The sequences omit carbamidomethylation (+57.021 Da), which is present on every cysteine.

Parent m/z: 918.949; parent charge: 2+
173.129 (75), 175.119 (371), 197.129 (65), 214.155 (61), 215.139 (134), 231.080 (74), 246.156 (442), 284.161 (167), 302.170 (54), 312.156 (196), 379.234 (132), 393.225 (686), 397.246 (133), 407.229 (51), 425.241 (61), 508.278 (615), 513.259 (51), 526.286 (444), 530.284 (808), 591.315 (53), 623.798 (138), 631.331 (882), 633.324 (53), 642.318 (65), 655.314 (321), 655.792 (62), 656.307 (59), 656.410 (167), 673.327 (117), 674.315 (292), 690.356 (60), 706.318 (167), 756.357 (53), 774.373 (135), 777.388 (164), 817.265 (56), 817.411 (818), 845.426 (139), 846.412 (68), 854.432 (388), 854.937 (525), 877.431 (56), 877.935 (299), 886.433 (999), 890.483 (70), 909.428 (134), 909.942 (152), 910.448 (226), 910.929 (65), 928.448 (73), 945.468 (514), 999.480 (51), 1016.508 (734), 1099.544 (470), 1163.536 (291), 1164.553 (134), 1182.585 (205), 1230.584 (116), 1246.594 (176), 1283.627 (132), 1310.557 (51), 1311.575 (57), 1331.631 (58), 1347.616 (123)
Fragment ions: 175.12: y1, 197.13: internal-LT-18, 214.16: a2, 215.14: internal-LT, 246.16: y2, 284.16: internal-SLT-18, 302.17: internal-SLT, 312.16: b3-17, 393.23: y3, 425.24: b4-17, 513.26: y4-17, 526.29: b5-17, 530.28: y4, 631.33: y5, 673.33: b6-17, 690.36: b6, 817.41: y6, 846.41: y14-17^2, 909.94: precursor-18^2, 910.45: precursor-18^2 13C, 928.45: y7-17, 945.47: y7, 999.48: y8-17, 1016.51: y8, 1230.58: y10-64, 1331.63: y11-64
Best candidate: QLSLTM[+15.9949]MAQWTHFAR
How sure: about even
Other candidates: QLSLTMM[+15.9949]AQWTHFAR [about even]
Protein's organism: Homo sapiens
Measured neutral mass: 1835.883 Da

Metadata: organism=Homo sapiens. Enzyme used for proteolysis: trypsin. The fragments were produced by HCD.